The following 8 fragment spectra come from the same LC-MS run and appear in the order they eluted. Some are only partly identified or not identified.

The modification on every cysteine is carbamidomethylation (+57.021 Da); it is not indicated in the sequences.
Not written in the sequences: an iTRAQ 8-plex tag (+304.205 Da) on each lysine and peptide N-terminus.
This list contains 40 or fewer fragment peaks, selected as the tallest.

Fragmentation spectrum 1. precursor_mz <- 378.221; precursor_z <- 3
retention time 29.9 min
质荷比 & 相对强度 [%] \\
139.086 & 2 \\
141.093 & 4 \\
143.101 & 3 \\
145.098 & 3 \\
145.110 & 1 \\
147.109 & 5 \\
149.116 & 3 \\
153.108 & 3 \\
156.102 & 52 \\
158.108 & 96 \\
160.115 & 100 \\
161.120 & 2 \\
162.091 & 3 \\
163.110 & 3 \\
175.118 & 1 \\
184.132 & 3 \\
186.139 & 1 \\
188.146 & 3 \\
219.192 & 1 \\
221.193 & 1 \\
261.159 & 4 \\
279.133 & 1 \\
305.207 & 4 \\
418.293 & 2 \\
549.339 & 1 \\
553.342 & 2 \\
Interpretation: LANFAHR
Estimated confidence: highly likely, 90%
Other candidates: n/a
Elemental formula: C44[13C]7H81N16[15N]O12
Organism: Penaeus vannamei
Residues whose order the peaks leave open: A2-H6
Fragment annotation: 175.118 is y1 | 418.293 is b1

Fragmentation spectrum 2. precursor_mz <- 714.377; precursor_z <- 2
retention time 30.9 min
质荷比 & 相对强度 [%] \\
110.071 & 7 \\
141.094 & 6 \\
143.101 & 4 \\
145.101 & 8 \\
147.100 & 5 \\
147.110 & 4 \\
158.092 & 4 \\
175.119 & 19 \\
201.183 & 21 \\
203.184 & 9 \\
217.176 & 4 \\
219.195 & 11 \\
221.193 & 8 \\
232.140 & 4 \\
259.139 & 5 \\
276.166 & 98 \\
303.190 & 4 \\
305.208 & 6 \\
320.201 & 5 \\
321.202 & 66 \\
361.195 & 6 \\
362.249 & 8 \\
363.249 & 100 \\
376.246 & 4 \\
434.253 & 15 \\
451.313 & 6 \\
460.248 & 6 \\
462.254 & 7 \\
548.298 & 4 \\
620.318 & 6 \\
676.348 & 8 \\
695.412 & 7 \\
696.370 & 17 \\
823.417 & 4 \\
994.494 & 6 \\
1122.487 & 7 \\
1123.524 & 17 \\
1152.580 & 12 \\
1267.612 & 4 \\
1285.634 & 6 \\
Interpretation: ENQFTIDTR
Estimated confidence: almost certain, 99%
Other candidates: n/a
Elemental formula: C54[13C]7H98N17[15N]O21
Organism: Penaeus vannamei
Residues whose order the peaks leave open: T5-D7
Fragment annotation: 158.092 is y1-NH3 | 175.119 is y1 | 259.139 is y2-NH3 | 276.166 is y2 | 434.253 is b1 | 548.298 is b2 | 676.348 is b3 | 823.417 is b4 | 994.494 is y8 | 1152.580 is b7

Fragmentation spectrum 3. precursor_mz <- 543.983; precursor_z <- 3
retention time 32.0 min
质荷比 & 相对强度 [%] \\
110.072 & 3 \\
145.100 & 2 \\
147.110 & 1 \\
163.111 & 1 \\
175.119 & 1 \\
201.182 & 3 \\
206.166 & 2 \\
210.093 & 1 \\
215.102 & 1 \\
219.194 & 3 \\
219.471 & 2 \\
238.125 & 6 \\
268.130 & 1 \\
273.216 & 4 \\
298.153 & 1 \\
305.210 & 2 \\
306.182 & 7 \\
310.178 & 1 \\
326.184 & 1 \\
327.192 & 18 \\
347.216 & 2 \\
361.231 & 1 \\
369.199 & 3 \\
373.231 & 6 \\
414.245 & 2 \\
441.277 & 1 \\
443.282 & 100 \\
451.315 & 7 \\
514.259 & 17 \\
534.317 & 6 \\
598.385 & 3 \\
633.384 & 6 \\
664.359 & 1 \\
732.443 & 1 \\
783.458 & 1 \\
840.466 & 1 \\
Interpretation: GTAVVDGQFK
Estimated confidence: highly likely, 90%
Other candidates: n/a
Elemental formula: C59[13C]14H120N18[15N]2O21
Organism: Penaeus vannamei
Residues whose order the peaks leave open: G1-A3, G7-Q8
Fragment annotation: 305.210 is cleaved tag | 451.315 is y1 | 534.317 is b3 | 598.385 is y2 | 633.384 is b4 | 732.443 is b5 | 783.458 is y4

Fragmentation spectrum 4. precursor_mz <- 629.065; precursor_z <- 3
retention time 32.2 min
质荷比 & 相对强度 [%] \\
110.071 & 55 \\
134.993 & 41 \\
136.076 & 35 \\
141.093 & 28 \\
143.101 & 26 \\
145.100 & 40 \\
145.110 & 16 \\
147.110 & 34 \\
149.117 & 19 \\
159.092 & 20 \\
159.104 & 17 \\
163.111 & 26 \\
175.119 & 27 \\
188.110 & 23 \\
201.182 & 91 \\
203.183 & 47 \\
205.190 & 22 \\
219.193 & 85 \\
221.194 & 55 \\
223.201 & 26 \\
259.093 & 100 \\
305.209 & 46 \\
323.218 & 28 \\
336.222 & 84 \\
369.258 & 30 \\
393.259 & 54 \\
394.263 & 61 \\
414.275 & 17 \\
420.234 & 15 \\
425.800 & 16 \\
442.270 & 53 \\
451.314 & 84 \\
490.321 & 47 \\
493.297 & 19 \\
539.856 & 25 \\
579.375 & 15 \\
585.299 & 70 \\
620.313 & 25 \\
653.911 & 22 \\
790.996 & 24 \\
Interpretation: IKEVIDAGK
Estimated confidence: highly likely, 90%
Other candidates: n/a
Elemental formula: C64[13C]21H149N20[15N]3O23
Organism: Penaeus vannamei
Residues whose order the peaks leave open: I1-K2, I5-D6, A7-G8
Fragment annotation: 305.209 is cleaved tag | 425.800 is b2^2 | 451.314 is y1 | 490.321 is b3^2 | 539.856 is b4^2 | 579.375 is y3 | 653.911 is b6^2

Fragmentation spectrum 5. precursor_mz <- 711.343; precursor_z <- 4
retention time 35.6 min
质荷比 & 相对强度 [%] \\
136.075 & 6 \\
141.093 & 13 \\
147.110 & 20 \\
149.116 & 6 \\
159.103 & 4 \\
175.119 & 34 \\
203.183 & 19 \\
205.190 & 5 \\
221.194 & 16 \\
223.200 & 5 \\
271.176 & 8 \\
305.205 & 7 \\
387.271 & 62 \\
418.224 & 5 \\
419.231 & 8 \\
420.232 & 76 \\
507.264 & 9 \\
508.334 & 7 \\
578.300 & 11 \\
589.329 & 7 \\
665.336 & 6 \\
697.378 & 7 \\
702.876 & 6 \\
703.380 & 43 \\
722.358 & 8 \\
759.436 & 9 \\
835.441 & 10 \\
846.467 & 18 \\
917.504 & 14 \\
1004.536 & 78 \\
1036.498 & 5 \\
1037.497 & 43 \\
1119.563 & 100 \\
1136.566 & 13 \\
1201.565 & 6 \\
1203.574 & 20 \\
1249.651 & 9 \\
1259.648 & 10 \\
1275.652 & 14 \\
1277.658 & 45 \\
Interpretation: DYIHFTQDDNQGCYSSVGK
Estimated confidence: about even, 60%
Other candidates: n/a
Fragment annotation: 136.075 is imm Y | 420.232 is b1 | 508.334 is y2 | 1203.574 is y18-NH3^2

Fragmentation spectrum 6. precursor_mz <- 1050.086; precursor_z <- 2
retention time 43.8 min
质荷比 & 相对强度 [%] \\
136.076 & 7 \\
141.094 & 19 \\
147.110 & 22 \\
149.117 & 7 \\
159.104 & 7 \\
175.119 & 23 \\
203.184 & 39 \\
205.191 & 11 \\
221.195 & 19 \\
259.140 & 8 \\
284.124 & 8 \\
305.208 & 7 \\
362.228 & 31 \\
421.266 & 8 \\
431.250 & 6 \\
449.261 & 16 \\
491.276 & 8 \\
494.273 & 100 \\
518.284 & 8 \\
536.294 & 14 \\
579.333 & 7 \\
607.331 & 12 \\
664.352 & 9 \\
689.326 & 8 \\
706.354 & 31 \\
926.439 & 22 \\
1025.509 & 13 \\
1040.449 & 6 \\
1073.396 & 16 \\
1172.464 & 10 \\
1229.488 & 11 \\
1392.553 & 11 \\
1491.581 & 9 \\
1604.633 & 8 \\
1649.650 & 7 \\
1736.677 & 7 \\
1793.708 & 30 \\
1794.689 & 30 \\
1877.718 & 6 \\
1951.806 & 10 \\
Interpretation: ADIGVAMGIAGSDVSK
Estimated confidence: about even, 60%
Other candidates: PPDRLSGPTNLRQTSR [less likely, 10%]
Different peptides fit this precursor.
Fragment annotation (top candidate): 491.276 is b2

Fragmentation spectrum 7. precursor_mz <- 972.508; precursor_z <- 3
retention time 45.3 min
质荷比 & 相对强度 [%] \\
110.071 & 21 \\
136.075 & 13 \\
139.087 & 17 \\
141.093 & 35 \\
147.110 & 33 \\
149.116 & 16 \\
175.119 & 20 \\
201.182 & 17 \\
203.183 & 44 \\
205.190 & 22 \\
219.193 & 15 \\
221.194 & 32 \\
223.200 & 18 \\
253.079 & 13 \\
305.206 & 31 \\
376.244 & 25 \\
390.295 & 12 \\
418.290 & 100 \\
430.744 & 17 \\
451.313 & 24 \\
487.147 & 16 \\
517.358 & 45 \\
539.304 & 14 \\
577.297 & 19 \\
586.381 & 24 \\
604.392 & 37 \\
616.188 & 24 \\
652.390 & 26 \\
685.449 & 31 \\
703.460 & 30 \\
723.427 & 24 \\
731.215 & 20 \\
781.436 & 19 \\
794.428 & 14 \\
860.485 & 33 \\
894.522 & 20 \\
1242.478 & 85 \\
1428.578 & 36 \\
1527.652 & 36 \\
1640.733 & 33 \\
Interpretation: AYIEITTM(ox)EDDGVLAIHANSK
Estimated confidence: highly likely, 90%
Other candidates: n/a
Elemental formula: C113[13C]14H207N31[15N]2O42S
Residues whose order the peaks leave open: T6-I16, A18-S20
Fragment annotation: 110.071 is imm H | 136.075 is imm Y | 376.244 is b1 | 430.744 is y5^2 | 451.313 is y1 | 539.304 is b2 | 652.390 is b3 | 723.427 is y4 | 781.436 is b4 | 860.485 is y5 | 894.522 is b5

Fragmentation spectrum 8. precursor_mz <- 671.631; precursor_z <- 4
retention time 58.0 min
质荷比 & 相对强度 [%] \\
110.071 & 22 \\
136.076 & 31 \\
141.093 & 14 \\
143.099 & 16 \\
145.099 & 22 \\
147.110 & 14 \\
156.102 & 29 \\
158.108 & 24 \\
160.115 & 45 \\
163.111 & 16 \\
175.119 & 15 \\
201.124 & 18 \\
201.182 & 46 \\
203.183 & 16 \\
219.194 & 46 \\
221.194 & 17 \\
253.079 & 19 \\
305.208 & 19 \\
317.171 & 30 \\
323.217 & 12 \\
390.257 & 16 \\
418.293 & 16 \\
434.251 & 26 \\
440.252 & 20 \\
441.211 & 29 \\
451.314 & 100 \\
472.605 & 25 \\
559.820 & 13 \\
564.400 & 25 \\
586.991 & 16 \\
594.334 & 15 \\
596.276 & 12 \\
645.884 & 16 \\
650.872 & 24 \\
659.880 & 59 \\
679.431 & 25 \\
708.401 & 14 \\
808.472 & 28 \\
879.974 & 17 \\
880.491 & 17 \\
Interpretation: EHKDSLPPYTVEDLK
Estimated confidence: almost certain, 99%
Other candidates: n/a
Elemental formula: C100[13C]21H195N28[15N]3O36
Residues whose order the peaks leave open: H2-D4, S5-L6, P8-V11
Fragment annotation: 110.071 is imm H | 136.076 is imm Y | 201.124 is internal SL | 305.208 is cleaved tag | 434.251 is b1 | 440.252 is b6^3 | 451.314 is y1 | 472.605 is b7^3 | 559.820 is b4^2 | 564.400 is y2 | 594.334 is b5-H2O^2 | 650.872 is b6-H2O^2 | 659.880 is b6^2 | 679.431 is y3 | 708.401 is b7^2 | 808.472 is y4 | 879.974 is b10-H2O^2

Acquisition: The sample derives from Penaeus vannamei. Experimental condition: material: hepatopancreas; treatment: white spot syndrome virus infection; time: 12 h post infection. Protein digestion was performed with trypsin. Instrument = Q Exactive HF.